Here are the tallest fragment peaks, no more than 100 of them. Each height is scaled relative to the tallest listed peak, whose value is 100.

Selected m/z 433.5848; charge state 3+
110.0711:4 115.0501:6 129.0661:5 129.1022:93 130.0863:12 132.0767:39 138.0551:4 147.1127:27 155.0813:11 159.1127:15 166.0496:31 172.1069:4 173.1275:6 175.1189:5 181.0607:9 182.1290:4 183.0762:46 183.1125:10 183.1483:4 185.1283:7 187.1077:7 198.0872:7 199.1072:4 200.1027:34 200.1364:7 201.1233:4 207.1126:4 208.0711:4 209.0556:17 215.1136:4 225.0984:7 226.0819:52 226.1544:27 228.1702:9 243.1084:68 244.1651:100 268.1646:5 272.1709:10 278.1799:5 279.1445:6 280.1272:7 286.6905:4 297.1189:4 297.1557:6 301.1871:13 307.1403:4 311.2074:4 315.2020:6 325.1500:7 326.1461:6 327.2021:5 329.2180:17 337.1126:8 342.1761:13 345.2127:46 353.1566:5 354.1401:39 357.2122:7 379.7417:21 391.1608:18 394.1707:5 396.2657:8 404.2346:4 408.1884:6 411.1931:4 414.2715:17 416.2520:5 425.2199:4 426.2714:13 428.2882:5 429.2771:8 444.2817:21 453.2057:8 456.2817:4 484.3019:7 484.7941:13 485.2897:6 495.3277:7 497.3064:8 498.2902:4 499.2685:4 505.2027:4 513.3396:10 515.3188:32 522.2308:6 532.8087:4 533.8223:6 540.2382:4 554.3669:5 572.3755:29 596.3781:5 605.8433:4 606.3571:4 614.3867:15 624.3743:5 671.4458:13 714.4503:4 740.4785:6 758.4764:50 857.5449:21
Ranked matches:
  AQNQVSVKVTPK [99%]
Chemical formula: C56H99N17O18
Theoretical neutral mass: 1297.7354 Da
Precursor mass error: -2.2 ppm
Matched intensity: 50%
Bonds covered: 9 of 11
Measured neutral mass: 1297.733 Da
Stretches of unproven order: A1-Q2, N3-Q4
Ions assigned:
129.1022 y1-H2O+
130.0863 y1-NH3+
147.1127 y1+
172.1069 a2+
183.0762 b2-NH3+
200.1027 b2+
226.1544 y2-H2O+
244.1651 y2+
278.1799 y5-NH3++
286.6905 y5++
297.1189 b3-NH3+
311.2074 KVT-H2O internal
315.2020 SVK internal
327.2021 y3-H2O+
329.2180 KVT internal
342.1761 NQV internal
345.2127 y3+
379.7417 y7++
414.2715 VSVK internal
426.2714 y4-H2O+
428.2882 VKVT internal
429.2771 y8++
444.2817 y4+
484.3019 y9-H2O++
484.7941 y9-NH3++
554.3669 y5-H2O+
572.3755 y5+
605.8433 y11-NH3++
671.4458 y6+
758.4764 y7+
857.5449 y8+

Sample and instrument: Sample details: run type: standard. Fragment ions were generated by HCD. Sample: chemically synthesised peptides.